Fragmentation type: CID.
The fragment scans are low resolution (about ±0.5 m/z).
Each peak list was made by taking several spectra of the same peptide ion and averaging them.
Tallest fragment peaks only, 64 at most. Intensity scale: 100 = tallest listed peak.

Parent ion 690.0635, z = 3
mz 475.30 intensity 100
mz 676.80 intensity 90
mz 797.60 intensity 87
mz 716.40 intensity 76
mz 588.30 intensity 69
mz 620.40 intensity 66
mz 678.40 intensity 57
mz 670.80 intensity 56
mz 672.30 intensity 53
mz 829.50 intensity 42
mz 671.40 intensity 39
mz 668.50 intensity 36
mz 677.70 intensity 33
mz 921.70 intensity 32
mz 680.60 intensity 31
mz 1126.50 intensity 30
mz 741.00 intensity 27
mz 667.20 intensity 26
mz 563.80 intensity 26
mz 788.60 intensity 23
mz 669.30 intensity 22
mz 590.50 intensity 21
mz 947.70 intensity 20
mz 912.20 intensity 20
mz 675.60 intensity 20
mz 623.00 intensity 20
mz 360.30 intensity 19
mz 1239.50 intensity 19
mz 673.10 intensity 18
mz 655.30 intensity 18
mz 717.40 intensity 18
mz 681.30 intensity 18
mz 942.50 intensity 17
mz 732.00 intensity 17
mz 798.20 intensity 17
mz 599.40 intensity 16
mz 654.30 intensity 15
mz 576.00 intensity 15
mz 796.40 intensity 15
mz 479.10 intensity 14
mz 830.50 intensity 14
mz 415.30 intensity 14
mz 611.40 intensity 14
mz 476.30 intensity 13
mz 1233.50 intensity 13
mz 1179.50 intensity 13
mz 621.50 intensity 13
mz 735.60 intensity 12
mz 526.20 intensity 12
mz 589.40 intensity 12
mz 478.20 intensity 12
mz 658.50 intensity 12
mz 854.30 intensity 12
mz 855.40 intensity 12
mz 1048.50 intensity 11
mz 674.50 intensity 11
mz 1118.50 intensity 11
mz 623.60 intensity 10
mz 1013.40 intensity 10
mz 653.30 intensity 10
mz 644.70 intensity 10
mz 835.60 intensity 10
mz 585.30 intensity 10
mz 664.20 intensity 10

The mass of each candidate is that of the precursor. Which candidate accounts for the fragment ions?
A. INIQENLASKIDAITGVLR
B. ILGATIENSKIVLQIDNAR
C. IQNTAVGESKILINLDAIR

B: ILGATIENSKIVLQIDNAR. Number of matched b and y ions: 5 for A, 16 for B and 5 for C.

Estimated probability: 98%
Annotated peaks:
| m/z | ion |
|---|---|
| 360.30 | y3+ |
| 475.30 | y4+ |
| 588.30 | y5+ |
| 716.40 | y6+ |
| 829.50 | y7+ |
| 415.30 | y7++ |
| 585.30 | y10++ |
| 921.70 | y17++ |
| 620.40 | b12++ |
| 676.80 | b13++ |
| 741.00 | b14++ |
| 797.60 | b15++ |
| 912.20 | b17++ |
| 947.70 | b18++ |
| 611.40 | b12-H2O++ |
| 732.00 | b14-H2O++ |
| 788.60 | b15-H2O++ |
| 476.30 | y4+ 13C |
| 589.40 | y5+ 13C |
| 717.40 | y6+ 13C |
| 830.50 | y7+ 13C |